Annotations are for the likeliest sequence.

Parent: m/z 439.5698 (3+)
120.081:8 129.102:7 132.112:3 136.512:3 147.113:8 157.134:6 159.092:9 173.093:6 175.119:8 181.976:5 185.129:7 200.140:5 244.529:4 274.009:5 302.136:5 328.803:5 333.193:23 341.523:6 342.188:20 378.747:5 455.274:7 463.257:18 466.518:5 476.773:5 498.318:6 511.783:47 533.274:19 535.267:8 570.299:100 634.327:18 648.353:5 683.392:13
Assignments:
147.113 → y1 +K
333.193 → y2 +W
533.274 → y4 +AE
634.327 → y5 +T
342.188 → b3 +RQG
455.274 → b4 +L
570.299 → b5 +D
683.392 → b6 +L
129.102 → y1-H2O
173.093 → TA internal
302.136 → TAE internal
159.092 → Imm-W
Sequence: RQGLDLTAEWK
Est. probability: 99%
Molecular formula: C58H93N17O18; Monoisotopic mass: 1315.6884 Da; Matched intensity: 59%; Cleavages seen: 7 of 10; Neutral mass: 1315.688 Da; Order taken from the database: R1-G3, A8-E9

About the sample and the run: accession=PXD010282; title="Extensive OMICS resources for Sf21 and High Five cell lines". The study's record names Spodoptera frugiperda and Trichoplusia ni. Conditions of this sample: strain: High Five; material: cells; extract: tryptic peptides, high pH reversed-phase prefractionated; method: MaxQuant Andromeda peak list, HCD FTMS. enzyme=trypsin. The software merged each recognised isotope cluster into one peak at charge 1.